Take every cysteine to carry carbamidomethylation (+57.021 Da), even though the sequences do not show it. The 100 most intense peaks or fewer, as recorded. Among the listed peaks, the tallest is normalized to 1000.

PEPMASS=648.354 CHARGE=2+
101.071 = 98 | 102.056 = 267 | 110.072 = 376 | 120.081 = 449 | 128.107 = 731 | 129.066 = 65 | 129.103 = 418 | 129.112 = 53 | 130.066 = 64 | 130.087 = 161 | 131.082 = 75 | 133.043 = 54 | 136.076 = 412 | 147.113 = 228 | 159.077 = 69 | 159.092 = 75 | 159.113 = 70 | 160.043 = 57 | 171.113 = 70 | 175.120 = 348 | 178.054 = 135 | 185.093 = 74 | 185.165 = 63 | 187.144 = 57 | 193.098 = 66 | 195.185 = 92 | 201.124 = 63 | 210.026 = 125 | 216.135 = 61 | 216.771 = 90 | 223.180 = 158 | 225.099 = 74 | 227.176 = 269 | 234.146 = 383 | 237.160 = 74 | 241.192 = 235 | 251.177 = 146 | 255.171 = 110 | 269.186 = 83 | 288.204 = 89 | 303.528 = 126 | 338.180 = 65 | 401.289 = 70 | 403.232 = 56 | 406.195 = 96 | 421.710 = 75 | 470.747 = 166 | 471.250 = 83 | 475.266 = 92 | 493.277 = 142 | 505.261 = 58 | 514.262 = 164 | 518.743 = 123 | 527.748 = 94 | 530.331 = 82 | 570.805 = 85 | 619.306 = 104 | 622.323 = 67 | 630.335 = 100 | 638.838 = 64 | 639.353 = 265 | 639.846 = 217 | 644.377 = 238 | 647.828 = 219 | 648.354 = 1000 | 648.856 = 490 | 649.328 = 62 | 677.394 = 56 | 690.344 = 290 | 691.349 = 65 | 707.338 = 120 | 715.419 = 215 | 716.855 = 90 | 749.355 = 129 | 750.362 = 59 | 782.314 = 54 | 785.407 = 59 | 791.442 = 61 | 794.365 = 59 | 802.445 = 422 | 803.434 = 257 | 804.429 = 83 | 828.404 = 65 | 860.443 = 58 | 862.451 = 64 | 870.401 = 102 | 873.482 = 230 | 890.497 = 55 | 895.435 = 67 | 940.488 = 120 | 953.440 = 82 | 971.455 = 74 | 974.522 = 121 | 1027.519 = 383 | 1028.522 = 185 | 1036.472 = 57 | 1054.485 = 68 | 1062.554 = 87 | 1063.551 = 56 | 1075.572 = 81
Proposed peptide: (ac)-LLSHLANVGDSK (prob. 0.80)
Assignments:
* 110.07 = Imm-H
* 128.11 = a1
* 129.10 = y1-H2O
* 129.11 = a1 M+1
* 130.09 = y1-NH3
* 147.11 = y1
* 201.12 = int(LS)
* 216.14 = y2-H2O
* 225.10 = int(SH)
* 234.15 = y2
* 241.19 = a2
* 251.18 = b2-H2O
* 269.19 = b2
* 338.18 = int(LSH)
* 406.20 = y4
* 470.75 = y9^2+
* 471.25 = y9^2+ M+1
* 475.27 = b4-H2O
* 493.28 = b4
* 505.26 = y5
* 514.26 = y10^2+
* 570.81 = y11^2+
* 619.31 = y6
* 639.35 = precursor-H2O^2+
* 639.85 = precursor-NH3^2+
* 648.35 = precursor^2+
* 648.86 = precursor^2+ M+1
* 677.39 = b6
* 690.34 = y7
* 691.35 = y7 M+1
* 785.41 = y8-H2O
* 791.44 = b7
* 803.43 = y8
* 873.48 = b8-NH3
* 940.49 = y9
* 1027.52 = y10
* 1028.52 = y10 M+1
* 1062.55 = b10
* 1063.55 = b10 M+1

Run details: The specimen is from Cohnella sp. Conditions of this sample: strain: 56 VKM B-36720; genome: JAZDQE000000000; material: culture supernatant (secretome); extract: in-gel tryptic digest. The protein sample was treated with trypsin for digestion. Spectra were recorded on Q Exactive HF using HCD fragmentation.